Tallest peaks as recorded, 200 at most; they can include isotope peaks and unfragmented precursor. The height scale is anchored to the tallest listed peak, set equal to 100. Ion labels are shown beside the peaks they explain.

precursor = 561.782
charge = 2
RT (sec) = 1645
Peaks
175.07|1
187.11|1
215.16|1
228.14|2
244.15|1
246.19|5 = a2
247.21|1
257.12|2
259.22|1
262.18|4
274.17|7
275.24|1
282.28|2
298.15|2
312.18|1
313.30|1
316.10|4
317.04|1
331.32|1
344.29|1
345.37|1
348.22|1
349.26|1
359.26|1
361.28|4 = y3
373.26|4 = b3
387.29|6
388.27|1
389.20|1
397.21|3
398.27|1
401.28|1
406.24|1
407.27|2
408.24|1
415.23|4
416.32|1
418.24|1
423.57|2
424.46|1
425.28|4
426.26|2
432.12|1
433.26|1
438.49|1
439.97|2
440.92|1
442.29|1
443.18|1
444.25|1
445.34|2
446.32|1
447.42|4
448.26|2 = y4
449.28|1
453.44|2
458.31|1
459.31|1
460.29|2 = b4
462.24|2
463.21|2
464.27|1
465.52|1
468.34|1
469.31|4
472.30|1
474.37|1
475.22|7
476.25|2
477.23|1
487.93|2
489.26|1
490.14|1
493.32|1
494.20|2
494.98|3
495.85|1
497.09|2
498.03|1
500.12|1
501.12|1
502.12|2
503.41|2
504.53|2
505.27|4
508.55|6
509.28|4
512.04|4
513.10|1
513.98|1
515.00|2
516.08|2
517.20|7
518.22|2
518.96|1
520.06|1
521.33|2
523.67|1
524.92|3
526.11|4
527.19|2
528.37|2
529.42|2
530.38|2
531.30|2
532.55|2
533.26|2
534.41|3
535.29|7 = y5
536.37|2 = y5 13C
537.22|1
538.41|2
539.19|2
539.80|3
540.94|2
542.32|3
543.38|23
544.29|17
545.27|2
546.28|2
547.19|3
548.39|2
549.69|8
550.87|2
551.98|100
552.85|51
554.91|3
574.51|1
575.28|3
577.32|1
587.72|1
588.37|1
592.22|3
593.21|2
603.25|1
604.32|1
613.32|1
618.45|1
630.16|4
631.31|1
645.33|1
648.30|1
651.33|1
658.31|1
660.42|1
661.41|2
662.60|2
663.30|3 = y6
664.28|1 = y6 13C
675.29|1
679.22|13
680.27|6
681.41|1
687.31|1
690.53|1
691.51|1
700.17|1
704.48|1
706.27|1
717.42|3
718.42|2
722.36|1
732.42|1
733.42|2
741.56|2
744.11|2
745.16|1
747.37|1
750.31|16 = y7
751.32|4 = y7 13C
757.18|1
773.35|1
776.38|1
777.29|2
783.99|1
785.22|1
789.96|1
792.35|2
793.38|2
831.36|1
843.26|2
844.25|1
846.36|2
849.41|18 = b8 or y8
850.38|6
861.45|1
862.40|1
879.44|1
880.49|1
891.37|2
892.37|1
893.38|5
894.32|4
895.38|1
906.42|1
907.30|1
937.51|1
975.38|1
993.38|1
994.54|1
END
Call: LC(cam)VSQSSSVR, probability 0.99
PTMs: carbamidomethylation on C2
Chemical formula: C44H79N15O17S
Theoretical neutral mass: 1121.5499 Da
Intensity explained: 11%
Bonds covered: 5 of 9
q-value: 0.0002
Order not fixed by the main ion series: L1-V3, S8-R10

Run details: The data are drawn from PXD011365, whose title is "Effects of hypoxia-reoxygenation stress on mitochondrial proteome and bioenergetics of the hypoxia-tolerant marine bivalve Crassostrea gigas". The origin of the sample is Magallana gigas. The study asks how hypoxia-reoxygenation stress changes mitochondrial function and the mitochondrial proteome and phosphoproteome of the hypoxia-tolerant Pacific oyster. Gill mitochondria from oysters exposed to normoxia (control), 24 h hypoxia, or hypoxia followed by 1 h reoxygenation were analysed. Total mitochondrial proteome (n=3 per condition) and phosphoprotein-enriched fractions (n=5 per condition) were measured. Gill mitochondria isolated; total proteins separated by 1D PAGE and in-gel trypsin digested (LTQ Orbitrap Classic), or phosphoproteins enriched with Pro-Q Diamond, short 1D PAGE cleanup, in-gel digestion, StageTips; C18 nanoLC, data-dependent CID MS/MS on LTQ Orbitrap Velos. Sample conditions: material: gill mitochondria; extract: phosphoprotein-enriched mitochondrial proteins. The digest was prepared with trypsin. How were the ions fragmented? By CID. Low-resolution MS/MS; allow 0.5 m/z on fragment masses.